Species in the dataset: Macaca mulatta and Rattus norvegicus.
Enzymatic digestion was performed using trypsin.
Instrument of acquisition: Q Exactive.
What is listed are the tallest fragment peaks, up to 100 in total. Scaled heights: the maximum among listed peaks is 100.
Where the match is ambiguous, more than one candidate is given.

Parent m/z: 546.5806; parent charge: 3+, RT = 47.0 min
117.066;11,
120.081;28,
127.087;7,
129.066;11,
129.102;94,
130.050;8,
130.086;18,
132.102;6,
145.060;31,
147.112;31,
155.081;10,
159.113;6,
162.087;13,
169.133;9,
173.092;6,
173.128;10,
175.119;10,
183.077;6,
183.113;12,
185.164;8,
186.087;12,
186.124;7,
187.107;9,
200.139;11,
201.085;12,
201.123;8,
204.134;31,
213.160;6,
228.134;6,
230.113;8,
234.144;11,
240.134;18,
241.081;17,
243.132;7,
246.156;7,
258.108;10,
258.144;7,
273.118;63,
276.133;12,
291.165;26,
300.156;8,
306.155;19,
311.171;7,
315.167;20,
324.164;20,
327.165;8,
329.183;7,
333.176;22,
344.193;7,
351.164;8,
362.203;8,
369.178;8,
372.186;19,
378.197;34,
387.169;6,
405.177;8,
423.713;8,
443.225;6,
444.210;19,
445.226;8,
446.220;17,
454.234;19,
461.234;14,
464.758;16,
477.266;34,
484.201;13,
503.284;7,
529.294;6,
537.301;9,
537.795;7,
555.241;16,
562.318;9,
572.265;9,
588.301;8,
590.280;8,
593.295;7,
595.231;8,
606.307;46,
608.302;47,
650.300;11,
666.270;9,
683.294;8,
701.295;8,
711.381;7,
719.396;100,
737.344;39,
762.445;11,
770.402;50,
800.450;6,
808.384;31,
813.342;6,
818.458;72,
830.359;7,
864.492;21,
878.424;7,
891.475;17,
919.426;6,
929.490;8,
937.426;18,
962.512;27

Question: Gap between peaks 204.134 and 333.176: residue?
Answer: The spacing comes out at 129.042. That corresponds to glutamate (E), residue mass 129.043.

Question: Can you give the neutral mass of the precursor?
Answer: From (m/z − 1.00728) × 3 we get 1636.720 Da.

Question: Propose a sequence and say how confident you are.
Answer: EKEDAQEAEFQEGK
Posterior probability: 0.99
Competing matches: -

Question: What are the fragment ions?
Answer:
120.08,Imm-F
129.10,y1-H2O
130.09,y1-NH3
147.11,y1
186.12,y2-H2O
187.11,y2-NH3
204.13,y2
240.13,b2-H2O
258.14,b2
315.17,y3-H2O
333.18,y3
369.18,y6^2
405.18,int(EFQ)
443.23,y4-H2O
444.21,y4-NH3
461.23,y4
484.20,b4-H2O
555.24,b5-H2O
608.30,y5
683.29,b6-H2O
737.34,y6
808.38,y7
830.36,b7
937.43,y8
Looks chimeric with: SGQVLEVSGSK, charge 2, m/z 545.79; its peaks: b2 145.06, y2 234.14, b3 273.12, y3 291.17, b4 372.19, y4 378.20, y5 477.27, y6 606.31, y7 719.40, y8 818.46